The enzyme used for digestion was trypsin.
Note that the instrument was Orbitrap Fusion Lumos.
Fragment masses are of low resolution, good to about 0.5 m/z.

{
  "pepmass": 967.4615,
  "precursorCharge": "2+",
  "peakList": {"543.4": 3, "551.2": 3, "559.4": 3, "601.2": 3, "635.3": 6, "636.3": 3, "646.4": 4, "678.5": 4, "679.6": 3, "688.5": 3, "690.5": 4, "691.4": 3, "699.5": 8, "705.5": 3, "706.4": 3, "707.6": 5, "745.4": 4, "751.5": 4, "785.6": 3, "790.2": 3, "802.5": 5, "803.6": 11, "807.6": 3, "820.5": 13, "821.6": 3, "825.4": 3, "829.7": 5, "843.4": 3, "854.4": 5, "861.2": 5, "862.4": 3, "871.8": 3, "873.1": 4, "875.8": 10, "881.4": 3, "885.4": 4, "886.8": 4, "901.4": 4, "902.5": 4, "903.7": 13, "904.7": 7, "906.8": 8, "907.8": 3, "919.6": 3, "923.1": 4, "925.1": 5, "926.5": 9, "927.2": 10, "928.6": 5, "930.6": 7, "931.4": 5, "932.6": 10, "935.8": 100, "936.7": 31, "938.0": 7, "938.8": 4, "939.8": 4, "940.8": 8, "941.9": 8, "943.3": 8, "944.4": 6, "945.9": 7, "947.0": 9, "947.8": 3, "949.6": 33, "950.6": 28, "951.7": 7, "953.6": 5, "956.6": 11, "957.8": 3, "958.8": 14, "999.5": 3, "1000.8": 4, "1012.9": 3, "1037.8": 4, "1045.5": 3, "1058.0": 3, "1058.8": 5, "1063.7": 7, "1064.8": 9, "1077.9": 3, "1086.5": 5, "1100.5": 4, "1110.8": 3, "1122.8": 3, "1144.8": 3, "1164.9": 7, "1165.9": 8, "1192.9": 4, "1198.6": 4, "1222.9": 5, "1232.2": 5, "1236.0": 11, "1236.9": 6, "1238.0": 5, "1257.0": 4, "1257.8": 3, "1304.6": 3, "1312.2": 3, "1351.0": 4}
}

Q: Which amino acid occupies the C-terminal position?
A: Lysine, K.

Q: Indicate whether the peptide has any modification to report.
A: Yes, as follows: oxidation on M3.

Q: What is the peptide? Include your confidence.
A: ALM[+15.9949]DHDATGASGLSTETIK, probability 0.98

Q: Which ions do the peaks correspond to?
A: 678.5 y6, 935.8 y9, 1164.9 y12, 1236.0 y13, 1351.0 y14, 875.8 y17++, 699.5 b6, 928.6 b9, 958.8 prec-H2O++, 936.7 y9 isotope, 1236.9 y13 isotope

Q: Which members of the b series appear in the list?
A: b6 and b9.

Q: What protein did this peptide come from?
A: etheroleic acid synthase (CYP74J1, D8T6U4), residues 225 to 243.